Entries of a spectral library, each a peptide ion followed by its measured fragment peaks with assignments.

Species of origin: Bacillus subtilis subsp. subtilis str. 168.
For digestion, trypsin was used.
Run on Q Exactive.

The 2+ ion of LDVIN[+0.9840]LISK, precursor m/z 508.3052
102.056	4	?
110.072	12	?
120.081	15	?
129.102	26	y1-H2O
130.086	4	y1-NH3
136.063	3	?
136.076	16	?
147.113	14	y1
157.134	17	?
159.114	5	?
169.134	4	?
175.119	16	?
183.113	46	?
185.165	14	?
187.108	14	?
196.144	15	?
197.129	13	?
199.181	9	?
201.124	79	a2
209.883	4	?
209.909	28	?
216.134	6	y2-H2O
224.139	5	?
229.119	100	b2
234.145	41	y2
249.098	4	?
251.150	4	?
282.181	10	?
304.836	6	?
314.209	4	int. LIS
328.187	50	b3
342.203	30	int. IN[+0.9840]L
347.183	5	?
347.229	22	y3
371.175	3	?
413.277	11	a4
420.205	5	?
441.271	18	b4
443.213	22	int. DVIN[+0.9840]
455.287	5	int. IN[+0.9840]LI
460.314	17	y4
526.009	4	?
549.244	21	?
556.298	13	b5
575.342	36	y5
637.331	7	?
662.331	14	?
688.428	48	y6
750.409	8	?
787.493	45	y7
790.450	4	?
902.520	30	y8
903.508	6	?
Est. probability: 0.99